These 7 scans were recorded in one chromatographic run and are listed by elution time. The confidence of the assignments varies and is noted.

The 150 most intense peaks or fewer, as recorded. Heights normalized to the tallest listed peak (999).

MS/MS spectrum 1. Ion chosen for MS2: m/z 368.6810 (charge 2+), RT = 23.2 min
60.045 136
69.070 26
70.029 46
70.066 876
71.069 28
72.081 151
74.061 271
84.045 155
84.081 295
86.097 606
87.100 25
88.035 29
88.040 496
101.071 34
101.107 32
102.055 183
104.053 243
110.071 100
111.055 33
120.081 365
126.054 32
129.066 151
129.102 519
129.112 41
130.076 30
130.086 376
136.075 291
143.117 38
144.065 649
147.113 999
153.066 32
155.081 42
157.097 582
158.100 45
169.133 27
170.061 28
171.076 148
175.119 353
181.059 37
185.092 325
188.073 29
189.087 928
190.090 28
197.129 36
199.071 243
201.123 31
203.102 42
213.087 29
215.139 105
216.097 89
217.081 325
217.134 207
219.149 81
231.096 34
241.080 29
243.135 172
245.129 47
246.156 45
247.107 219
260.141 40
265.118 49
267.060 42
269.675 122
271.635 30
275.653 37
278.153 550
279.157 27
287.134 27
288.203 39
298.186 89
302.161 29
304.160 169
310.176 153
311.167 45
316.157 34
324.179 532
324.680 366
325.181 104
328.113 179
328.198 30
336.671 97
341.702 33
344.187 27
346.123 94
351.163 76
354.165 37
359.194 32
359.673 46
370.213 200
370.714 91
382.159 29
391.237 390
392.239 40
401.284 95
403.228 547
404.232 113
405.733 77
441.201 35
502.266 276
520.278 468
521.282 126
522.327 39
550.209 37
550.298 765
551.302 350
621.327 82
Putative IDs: unidentified

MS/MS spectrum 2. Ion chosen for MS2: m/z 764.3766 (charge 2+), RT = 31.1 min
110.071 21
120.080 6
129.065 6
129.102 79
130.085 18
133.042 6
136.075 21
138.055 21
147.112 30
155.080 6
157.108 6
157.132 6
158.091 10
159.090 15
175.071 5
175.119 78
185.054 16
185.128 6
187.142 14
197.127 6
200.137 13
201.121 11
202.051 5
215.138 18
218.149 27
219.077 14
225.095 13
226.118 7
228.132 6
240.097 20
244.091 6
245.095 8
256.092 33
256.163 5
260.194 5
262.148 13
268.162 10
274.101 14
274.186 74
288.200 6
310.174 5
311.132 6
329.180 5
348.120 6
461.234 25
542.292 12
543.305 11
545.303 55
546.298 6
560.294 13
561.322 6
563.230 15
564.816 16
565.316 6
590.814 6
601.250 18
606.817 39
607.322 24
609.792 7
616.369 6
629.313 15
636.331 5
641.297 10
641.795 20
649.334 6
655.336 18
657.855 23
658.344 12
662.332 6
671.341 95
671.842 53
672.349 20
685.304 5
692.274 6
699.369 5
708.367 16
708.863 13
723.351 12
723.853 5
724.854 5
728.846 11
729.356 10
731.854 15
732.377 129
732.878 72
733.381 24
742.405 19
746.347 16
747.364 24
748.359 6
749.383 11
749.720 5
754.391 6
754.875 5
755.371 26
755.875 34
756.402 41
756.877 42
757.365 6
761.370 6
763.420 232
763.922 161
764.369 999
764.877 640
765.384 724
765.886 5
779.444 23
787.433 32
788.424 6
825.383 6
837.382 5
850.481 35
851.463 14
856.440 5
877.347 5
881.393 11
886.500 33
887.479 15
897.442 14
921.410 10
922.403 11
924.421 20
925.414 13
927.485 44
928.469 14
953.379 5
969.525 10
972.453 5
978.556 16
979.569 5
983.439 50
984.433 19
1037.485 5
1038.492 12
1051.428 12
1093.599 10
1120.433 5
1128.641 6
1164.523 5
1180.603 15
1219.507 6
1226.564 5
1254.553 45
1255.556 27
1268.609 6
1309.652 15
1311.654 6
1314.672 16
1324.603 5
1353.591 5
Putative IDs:
- AM[Oxidation]ESDKAYQTVLR (prob. 99%)
Monoisotopic mass: 1526.7399 Da; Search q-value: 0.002
Fragment assignments: 136.08: Y immonium, 155.08: b2-CH4SO, 157.11: y1-H2O, 158.09: y1-NH3, 175.12: y1, 219.08: b2, 288.20: y2, 348.12: b3, 590.81: y10 2+, 616.37: y5, 655.34: y11 2+, 685.30: b7-CH4SO, 728.85: y12 2+, 755.37: precursor-H2O 2+, 755.88: precursor-NH3 2+, 764.37: precursor 2+, 764.88: precursor 2+ iso1, 765.38: precursor 2+ iso2, 765.89: precursor 2+ iso3, 779.44: y6, 850.48: y7, 978.56: y8, 1093.60: y9, 1180.60: y10, 1309.65: y11

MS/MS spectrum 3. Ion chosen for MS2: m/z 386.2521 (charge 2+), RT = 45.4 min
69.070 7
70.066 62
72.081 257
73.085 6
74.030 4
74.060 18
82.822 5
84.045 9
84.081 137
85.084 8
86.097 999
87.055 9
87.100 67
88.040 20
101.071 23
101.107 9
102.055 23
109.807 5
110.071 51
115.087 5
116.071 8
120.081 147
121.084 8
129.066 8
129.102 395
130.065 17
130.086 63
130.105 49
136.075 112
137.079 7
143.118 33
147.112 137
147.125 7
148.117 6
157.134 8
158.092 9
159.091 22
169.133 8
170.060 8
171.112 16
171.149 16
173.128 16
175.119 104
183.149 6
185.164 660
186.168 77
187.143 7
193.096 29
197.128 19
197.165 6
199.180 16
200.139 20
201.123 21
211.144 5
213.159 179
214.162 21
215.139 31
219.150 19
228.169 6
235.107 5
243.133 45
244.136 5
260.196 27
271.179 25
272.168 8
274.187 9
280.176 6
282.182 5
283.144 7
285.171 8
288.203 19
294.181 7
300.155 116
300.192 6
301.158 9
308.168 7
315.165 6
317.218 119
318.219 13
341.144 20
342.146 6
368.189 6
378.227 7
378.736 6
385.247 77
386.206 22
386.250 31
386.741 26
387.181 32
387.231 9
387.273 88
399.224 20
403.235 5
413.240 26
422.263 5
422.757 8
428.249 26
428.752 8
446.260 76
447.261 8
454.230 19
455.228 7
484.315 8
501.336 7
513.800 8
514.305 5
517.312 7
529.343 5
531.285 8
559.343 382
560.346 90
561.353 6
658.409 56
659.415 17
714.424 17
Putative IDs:
- LVIEGIK (prob. 95%)
Monoisotopic mass: 770.4902 Da; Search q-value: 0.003
Fragment assignments: 72.08: V immonium, 73.09: V immonium iso1, 84.05: E-H2O immonium, 84.08: K-NH3 immonium, 85.08: K-NH3 immonium iso1, 86.10: L/I immonium, 87.10: L/I immonium iso1, 101.11: K immonium, 102.06: E immonium, 129.10: y1-H2O, 130.09: y1-NH3, 130.11: y1-H2O iso1, 143.12: GI-CO internal, 147.11: y1, 148.12: y1 iso1, 171.11: GI internal, 185.16: a2, 186.17: a2 iso1, 213.16: b2, 214.16: b2 iso1, 215.14: IE-CO internal, 243.13: IE internal, 244.14: IE internal iso1, 260.20: y2, 280.18: y5 2+, 300.16: IEG internal, 300.19: y3-NH3, 301.16: IEG internal iso1, 317.22: y3, 318.22: y3 iso1, 386.25: precursor 2+, 399.22: VIEG internal, 413.24: IEGI internal, 428.25: y4-H2O, 446.26: y4, 447.26: y4 iso1, 559.34: y5, 560.35: y5 iso1, 561.35: y5 iso2, 658.41: y6, 659.42: y6 iso1

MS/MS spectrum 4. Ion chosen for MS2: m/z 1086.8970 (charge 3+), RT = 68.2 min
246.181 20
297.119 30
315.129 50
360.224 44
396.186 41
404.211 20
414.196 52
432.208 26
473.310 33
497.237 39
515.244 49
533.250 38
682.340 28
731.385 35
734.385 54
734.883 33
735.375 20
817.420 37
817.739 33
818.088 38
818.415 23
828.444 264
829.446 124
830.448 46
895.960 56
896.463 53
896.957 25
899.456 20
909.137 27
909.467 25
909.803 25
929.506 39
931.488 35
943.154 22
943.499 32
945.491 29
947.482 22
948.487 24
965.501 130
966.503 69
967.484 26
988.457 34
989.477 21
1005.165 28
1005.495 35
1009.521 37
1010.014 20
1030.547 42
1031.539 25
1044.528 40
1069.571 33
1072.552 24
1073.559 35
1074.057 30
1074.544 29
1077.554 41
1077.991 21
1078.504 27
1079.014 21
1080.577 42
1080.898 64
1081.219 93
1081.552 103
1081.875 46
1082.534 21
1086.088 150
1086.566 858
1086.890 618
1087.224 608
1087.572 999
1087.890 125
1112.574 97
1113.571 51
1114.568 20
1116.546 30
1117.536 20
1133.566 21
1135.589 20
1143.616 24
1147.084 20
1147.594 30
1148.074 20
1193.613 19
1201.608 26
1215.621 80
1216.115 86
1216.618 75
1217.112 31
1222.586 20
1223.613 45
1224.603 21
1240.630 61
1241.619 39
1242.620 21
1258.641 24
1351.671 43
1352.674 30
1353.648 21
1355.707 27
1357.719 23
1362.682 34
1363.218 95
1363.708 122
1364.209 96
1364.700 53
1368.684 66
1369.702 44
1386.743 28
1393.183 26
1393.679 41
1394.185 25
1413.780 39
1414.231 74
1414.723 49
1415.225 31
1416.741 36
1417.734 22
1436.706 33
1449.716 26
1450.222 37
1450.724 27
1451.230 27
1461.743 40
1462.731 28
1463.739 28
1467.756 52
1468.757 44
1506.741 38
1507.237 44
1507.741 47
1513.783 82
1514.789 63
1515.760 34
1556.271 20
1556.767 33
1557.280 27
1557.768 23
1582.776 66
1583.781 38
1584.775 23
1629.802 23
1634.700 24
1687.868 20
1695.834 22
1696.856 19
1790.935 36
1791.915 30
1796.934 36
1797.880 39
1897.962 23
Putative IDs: unassigned

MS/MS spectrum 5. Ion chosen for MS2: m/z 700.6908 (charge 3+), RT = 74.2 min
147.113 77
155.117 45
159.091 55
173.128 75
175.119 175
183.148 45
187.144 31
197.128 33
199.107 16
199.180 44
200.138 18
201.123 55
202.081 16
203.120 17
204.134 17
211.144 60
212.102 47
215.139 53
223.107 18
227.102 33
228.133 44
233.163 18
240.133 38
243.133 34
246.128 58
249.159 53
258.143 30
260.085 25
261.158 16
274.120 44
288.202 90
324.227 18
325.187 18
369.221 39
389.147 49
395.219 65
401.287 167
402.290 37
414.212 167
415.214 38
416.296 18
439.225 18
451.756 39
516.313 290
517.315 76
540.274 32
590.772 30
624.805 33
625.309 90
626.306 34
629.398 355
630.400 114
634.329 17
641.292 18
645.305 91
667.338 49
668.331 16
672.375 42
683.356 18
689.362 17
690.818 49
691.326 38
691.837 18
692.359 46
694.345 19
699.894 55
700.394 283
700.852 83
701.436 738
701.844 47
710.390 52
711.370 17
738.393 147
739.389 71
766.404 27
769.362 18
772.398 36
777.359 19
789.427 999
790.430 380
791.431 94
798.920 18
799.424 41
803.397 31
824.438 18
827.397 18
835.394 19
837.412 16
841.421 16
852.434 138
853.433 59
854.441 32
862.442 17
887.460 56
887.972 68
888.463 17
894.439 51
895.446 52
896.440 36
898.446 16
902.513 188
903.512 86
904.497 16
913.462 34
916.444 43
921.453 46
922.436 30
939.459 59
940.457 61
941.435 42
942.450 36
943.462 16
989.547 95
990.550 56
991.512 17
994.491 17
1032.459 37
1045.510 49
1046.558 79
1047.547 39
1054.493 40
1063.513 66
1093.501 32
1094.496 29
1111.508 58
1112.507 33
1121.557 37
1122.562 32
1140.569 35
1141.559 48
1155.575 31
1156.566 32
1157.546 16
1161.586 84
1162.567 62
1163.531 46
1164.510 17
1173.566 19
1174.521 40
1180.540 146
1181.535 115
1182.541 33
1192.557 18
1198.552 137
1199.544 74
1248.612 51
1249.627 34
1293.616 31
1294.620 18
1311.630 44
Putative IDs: no peptide assigned

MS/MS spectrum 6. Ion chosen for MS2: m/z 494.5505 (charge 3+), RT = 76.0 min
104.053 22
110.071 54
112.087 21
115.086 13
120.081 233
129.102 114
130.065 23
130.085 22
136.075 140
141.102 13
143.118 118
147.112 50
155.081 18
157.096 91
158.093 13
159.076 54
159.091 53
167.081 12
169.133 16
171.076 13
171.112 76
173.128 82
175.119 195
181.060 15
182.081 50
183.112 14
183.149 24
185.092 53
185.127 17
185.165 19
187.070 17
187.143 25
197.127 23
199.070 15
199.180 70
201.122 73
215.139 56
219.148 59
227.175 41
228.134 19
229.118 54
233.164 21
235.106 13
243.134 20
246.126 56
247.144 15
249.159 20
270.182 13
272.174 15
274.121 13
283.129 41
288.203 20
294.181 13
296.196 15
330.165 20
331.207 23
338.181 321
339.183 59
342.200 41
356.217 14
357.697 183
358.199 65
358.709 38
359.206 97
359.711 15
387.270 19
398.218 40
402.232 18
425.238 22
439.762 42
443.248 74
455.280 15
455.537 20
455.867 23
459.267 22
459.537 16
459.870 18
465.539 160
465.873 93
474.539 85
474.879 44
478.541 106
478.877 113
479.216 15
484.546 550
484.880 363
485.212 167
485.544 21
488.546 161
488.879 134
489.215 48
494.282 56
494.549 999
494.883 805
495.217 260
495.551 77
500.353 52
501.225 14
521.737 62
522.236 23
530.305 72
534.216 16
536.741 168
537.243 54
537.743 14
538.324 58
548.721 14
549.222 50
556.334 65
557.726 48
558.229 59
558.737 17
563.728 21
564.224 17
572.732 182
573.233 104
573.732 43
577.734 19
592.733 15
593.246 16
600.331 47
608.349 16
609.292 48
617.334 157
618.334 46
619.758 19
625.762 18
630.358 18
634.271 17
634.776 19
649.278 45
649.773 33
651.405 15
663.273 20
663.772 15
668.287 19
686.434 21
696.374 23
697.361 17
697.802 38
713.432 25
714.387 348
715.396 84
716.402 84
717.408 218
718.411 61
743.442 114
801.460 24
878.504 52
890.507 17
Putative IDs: unassigned

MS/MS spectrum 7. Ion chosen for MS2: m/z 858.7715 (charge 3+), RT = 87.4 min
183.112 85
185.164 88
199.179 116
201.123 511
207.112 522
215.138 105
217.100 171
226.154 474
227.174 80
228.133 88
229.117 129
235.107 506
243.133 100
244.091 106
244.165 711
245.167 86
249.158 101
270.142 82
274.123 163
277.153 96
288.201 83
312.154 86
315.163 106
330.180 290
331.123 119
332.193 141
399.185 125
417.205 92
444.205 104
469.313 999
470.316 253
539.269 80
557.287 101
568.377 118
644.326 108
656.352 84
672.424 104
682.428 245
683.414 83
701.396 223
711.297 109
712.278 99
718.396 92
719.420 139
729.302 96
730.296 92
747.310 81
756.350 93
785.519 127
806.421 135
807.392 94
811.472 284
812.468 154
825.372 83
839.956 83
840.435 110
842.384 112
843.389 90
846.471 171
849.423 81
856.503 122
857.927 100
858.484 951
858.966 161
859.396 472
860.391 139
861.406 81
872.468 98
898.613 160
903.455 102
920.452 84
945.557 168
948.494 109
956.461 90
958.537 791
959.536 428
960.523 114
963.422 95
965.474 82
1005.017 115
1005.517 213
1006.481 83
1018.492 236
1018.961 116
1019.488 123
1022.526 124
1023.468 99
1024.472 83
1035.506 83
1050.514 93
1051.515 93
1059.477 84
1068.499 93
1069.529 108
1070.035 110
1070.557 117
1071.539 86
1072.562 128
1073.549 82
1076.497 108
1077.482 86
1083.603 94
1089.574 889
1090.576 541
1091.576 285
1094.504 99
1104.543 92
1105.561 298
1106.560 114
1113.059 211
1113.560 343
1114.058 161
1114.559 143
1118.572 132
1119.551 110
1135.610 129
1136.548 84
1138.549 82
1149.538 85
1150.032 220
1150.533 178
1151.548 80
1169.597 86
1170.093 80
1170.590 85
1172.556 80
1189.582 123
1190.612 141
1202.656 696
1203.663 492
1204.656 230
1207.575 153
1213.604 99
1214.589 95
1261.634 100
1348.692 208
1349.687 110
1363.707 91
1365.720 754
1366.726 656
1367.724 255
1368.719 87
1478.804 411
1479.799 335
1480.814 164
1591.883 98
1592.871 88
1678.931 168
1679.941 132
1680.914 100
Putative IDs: no confident match
Part of the spectrum fits: FSLSENSESLLYLMFENVPKPK (3+), giving 235.11: b2, 244.17: y2, 469.31: y4, 682.43: y6, 811.47: y7, 958.54: y8, 1089.57: y9, 1094.50: b10, 1202.66: y10, 1365.72: y11, 1478.80: y12, 1591.88: y13, 1678.93: y14

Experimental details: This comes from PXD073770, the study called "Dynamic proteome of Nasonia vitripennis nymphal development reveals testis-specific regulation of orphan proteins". Sample organism: Nasonia vitripennis. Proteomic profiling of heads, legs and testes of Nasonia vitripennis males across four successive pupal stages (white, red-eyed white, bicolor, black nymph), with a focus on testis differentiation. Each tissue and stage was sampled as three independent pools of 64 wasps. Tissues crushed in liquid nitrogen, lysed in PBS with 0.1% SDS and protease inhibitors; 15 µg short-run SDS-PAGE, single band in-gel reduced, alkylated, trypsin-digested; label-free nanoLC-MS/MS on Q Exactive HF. Cleavage enzyme: trypsin. Spectrometer: Q Exactive HF.